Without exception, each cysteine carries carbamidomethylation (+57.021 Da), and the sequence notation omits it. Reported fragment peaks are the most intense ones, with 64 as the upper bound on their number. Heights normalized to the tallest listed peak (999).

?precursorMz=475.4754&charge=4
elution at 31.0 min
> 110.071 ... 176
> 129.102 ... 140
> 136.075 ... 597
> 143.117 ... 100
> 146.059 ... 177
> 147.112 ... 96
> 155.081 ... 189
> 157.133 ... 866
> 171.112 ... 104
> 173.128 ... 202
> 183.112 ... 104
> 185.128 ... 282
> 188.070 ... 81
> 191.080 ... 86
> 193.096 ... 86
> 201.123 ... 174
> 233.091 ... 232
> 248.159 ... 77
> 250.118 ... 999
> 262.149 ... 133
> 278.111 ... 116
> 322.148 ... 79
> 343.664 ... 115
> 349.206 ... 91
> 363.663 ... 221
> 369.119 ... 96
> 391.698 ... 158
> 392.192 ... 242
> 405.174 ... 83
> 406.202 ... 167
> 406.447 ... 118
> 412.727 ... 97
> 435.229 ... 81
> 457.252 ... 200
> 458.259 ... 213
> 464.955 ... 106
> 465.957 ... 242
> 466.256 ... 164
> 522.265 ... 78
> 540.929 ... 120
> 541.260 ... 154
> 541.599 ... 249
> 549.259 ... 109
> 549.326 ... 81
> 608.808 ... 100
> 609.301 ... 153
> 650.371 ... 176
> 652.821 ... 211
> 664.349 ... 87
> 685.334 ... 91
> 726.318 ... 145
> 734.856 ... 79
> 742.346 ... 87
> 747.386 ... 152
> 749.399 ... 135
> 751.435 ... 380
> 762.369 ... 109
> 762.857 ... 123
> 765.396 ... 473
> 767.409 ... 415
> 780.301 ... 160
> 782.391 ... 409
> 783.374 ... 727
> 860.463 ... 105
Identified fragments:
y2: 262.15
y5: 549.26
y6(2+): 343.66
y7: 783.37
y7(2+): 392.19
y11(2+): 609.30
y12(2+): 652.82
y14(2+): 762.86
y15(3+): 541.26
b2: 278.11
a2: 250.12
int. PSH: 322.15
int. PGYS: 405.17
imm H: 110.07
imm Y: 136.08
y15(3+) 13C: 541.60
Best candidate: NYPGYSPSHIPHASQ[Deamidated]SR - 98%
Calculated monoisotopic mass: 1897.8707 Da
Precursor mass error: +0.9 ppm
Matched intensity: 34%
Bonds covered: 8 of 16
Precursor neutral mass: 1897.872 Da
Stretches of unproven order: N1-Y2, G4-Y5, P7-I10, A13-Q15, S16-R17

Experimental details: The origin of the sample is Homo sapiens. Digestion enzyme: trypsin. Spectra were acquired by HCD fragmentation.